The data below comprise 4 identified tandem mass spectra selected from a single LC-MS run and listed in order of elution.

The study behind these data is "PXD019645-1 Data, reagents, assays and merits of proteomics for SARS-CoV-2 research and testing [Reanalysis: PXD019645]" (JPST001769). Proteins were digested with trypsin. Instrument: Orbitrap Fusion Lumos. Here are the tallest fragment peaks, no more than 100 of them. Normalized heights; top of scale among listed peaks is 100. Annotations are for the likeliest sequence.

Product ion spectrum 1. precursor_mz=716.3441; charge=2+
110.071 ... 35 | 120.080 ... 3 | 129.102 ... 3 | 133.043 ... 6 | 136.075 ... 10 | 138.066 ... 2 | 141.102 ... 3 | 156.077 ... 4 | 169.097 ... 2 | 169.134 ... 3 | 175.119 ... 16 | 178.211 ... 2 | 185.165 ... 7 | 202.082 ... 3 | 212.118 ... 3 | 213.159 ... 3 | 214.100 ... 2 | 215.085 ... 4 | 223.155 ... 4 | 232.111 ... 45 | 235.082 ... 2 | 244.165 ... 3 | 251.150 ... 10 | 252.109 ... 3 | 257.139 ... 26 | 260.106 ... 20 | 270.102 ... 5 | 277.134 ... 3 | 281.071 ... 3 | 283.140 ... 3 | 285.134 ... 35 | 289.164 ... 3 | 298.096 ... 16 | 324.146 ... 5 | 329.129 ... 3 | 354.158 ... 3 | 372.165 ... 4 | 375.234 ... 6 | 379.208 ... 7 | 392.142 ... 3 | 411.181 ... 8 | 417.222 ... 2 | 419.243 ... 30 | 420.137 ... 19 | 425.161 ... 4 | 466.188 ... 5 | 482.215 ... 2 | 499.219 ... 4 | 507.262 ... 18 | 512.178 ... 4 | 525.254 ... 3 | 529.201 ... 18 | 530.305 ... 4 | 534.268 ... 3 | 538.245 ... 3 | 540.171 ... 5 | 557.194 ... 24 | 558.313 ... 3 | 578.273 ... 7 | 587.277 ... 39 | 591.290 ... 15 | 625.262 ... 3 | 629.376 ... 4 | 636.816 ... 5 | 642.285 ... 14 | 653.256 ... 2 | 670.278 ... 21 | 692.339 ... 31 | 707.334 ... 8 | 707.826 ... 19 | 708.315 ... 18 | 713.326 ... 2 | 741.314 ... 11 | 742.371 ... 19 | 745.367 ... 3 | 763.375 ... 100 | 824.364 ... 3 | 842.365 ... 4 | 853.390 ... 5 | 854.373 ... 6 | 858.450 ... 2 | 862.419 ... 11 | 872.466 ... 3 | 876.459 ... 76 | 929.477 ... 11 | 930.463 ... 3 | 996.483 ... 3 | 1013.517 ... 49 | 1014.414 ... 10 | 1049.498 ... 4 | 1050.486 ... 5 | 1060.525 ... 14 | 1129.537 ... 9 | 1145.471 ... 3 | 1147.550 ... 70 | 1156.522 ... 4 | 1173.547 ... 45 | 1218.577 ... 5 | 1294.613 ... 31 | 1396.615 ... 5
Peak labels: 175.119 is y1 +R | 289.164 is y2 +N | 417.222 is y3 +Q | 530.305 is y4 +L | 629.376 is y5 +V | 872.466 is y7 +NE | 929.477 is y8 +G | 1060.525 is y9 +M | 1147.550 is y10 +S | 1294.613 is y11 +F | 285.134 is b2 +HF | 372.165 is b3 +S | 1129.537 is y10-18 | 354.158 is b3-18 | 329.129 is b6-17^2+ | 257.139 is a2 | 707.334 is prec-18^2+ | 707.826 is prec-17^2+ | 110.071 is H immonium | 120.080 is F immonium
Matches:
#1 HFSMGNEVLQNR (0.99)

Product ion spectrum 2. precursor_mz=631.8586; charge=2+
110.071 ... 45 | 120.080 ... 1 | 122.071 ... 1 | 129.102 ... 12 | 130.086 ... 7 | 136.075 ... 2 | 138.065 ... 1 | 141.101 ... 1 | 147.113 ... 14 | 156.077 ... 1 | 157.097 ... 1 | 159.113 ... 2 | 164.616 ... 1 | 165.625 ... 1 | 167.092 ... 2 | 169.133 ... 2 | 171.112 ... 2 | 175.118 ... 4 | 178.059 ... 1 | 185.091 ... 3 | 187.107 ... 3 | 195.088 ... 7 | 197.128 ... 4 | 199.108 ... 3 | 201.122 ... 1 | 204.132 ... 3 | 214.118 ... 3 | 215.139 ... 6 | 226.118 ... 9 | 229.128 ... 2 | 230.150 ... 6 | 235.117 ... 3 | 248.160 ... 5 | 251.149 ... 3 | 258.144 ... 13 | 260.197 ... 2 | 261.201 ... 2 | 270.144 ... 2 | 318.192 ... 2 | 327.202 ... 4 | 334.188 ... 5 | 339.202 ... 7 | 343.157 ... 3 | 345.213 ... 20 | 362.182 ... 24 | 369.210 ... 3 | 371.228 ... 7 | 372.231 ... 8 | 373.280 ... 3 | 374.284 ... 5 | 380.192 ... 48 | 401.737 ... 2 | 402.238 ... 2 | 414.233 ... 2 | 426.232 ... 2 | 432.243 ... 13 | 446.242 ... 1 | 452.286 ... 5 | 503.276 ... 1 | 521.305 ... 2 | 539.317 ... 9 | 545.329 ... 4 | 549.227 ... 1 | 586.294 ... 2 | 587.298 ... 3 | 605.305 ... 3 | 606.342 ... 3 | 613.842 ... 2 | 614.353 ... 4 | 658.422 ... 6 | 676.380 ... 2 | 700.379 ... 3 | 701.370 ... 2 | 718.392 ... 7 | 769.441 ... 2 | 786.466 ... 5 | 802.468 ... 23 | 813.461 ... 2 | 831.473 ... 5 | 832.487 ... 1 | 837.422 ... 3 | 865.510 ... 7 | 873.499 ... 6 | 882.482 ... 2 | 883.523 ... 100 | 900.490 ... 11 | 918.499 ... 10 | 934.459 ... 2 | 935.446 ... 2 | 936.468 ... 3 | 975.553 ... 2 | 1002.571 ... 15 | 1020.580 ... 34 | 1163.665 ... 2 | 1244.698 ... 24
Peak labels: 147.113 is y1 +K | 248.160 is y2 +T | 345.213 is y3 +P | 432.243 is y4 +S | 545.329 is y5 +L | 786.466 is y7 +QL | 883.523 is y8 +P | 1020.580 is y9 +H | 380.192 is b3 +ELH | 605.305 is b5 +PQ | 718.392 is b6 +L | 831.473 is b7 +L | 918.499 is b8 +S | 129.102 is y1-18 | 130.086 is y1-17 | 230.150 is y2-18 | 327.202 is y3-18 | 414.233 is y4-18 | 769.441 is y7-17 | 865.510 is y8-18 | 1002.571 is y9-18 | 362.182 is b3-18 | 587.298 is b5-18 | 700.379 is b6-18 | 701.370 is b6-17 | 813.461 is b7-18 | 900.490 is b8-18 | 215.139 is a2 | 157.097 is int(SP-28) | 171.112 is int(PT-28) | 185.091 is int(SP) | 199.108 is int(PT) | 201.122 is int(LS) | 226.118 is int(PQ) | 235.117 is int(HP) | 251.149 is int(LH) | 339.202 is int(PQL) | 452.286 is int(PQLL) | 539.317 is int(PQLLS) | 110.071 is H immonium
Matches:
#1 ELHPQLLSPTK (0.99)

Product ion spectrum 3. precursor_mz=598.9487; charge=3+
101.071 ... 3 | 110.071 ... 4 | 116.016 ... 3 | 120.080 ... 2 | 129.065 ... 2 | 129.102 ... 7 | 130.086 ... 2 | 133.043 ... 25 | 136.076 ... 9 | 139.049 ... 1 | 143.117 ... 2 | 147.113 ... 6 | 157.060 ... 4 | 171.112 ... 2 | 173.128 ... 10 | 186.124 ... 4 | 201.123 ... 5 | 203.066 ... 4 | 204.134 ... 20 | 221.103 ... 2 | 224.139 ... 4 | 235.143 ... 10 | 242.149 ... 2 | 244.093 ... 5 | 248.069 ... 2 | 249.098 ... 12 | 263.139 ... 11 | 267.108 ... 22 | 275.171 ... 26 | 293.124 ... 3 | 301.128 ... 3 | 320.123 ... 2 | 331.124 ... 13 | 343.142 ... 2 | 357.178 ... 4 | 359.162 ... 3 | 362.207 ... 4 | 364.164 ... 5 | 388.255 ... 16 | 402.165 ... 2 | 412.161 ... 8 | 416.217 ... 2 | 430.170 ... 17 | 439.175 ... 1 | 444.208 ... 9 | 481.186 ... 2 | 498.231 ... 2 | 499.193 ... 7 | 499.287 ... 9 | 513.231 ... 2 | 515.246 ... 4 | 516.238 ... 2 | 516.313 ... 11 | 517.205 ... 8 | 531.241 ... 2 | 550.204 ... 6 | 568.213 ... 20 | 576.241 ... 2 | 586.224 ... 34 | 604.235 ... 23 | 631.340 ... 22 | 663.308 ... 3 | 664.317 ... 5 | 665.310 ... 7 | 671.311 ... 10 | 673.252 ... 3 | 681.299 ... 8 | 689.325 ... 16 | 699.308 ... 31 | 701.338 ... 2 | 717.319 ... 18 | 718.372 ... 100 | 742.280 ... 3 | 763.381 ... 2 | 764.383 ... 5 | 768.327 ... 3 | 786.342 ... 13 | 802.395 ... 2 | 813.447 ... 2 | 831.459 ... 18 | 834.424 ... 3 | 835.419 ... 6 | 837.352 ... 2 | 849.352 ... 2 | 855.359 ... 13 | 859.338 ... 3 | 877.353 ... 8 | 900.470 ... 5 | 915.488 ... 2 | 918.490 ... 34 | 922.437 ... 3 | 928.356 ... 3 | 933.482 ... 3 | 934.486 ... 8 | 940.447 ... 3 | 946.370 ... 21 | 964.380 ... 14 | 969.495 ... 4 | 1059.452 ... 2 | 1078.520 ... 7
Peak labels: 147.113 is y1 +K | 204.134 is y2 +G | 275.171 is y3 +A | 388.255 is y4 +L | 516.313 is y5 +Q | 631.340 is y6 +D | 718.372 is y7 +S | 831.459 is y8 +L | 918.490 is y9 +S | 1078.520 is y10 +C[Carbamidomethyl] | 267.108 is b2 +EH | 430.170 is b3 +Y | 517.205 is b4 +S | 604.235 is b5 +S | 717.319 is b6 +L | 359.162 is b6^2+ | 877.353 is b7 +C[Carbamidomethyl] | 439.175 is b7^2+ | 964.380 is b8 +S | 129.102 is y1-18 | 130.086 is y1-17 | 186.124 is y2-18 | 499.287 is y5-17 | 701.338 is y7-17 | 813.447 is y8-18 | 900.470 is y9-18 | 249.098 is b2-18 | 412.161 is b3-18 | 499.193 is b4-18 | 586.224 is b5-18 | 699.308 is b6-18 | 859.338 is b7-18 | 946.370 is b8-18 | 1059.452 is b9-18 | 576.241 is a5 | 689.325 is a6 | 849.352 is a7 | 129.065 is int(AG) | 173.128 is int(SL-28) | 201.123 is int(SL) | 203.066 is int(SD) | 242.149 is int(QL) | 244.093 is int(DQ) | 248.069 is int(C[Carbamidomethyl]S) | 301.128 is int(HY) | 331.124 is int(SDQ) | 357.178 is int(DQL) | 444.208 is int(LSDQ) | 101.071 is Q immonium | 110.071 is H immonium | 133.043 is C(cam) immonium | 136.076 is Y immonium
Matches:
#1 EHYSSLC[Carbamidomethyl]SLSDQLAGK (0.99)

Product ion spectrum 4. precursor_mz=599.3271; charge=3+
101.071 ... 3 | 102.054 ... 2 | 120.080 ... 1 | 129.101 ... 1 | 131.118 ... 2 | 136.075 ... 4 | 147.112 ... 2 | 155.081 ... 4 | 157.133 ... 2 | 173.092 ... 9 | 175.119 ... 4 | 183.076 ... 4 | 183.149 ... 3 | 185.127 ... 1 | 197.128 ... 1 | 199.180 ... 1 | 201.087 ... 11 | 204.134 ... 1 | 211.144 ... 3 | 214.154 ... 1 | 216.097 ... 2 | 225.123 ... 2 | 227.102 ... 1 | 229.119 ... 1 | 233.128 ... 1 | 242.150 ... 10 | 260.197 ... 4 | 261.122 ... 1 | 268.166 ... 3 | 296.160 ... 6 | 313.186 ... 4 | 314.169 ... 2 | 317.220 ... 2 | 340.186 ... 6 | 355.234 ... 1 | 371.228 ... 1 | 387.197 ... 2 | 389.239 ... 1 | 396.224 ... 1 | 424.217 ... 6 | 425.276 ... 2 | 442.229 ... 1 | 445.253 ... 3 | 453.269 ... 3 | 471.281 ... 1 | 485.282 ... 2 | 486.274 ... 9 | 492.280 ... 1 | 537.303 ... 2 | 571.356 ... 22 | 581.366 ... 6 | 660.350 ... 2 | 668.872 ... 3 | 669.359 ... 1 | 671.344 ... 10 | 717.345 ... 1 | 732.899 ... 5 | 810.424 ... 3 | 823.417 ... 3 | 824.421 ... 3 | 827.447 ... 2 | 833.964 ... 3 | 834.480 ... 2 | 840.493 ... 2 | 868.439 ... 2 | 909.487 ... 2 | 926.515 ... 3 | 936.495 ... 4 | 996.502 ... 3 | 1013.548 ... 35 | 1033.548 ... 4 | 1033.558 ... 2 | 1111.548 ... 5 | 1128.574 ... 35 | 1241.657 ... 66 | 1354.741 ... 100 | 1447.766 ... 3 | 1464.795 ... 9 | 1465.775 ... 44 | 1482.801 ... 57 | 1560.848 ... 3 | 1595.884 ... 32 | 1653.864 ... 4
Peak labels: 175.119 is y1 +R | 445.253 is y4 +AQA | 671.344 is y6 +PE | 827.447 is y7 +R | 926.515 is y8 +V | 1013.548 is y9 +S | 1128.574 is y10 +D | 1241.657 is y11 +L | 1354.741 is y12 +L | 1482.801 is y13 +Q | 1595.884 is y14 +L | 833.964 is y15^2+ +A | 201.087 is b2 +EA | 314.169 is b3 +L | 442.229 is b4 +Q | 810.424 is y7-17 | 909.487 is y8-17 | 1111.548 is y10-17 | 668.872 is y12-18^2+ | 669.359 is y12-17^2+ | 1464.795 is y13-18 | 1465.775 is y13-17 | 732.899 is y13-18^2+ | 183.076 is b2-18 | 296.160 is b3-18 | 424.217 is b4-18 | 537.303 is b5-18 | 102.054 is a1 | 173.092 is a2 | 157.133 is int(AL-28) | 185.127 is int(AL) | 214.154 is int(LQ-28) | 227.102 is int(PE) | 229.119 is int(LD) | 242.150 is int(LQ) | 313.186 is int(ALQ) | 355.234 is int(LQL) | 101.071 is Q immonium
Matches:
#1 EALQLLDSVRPEAQAR (0.99)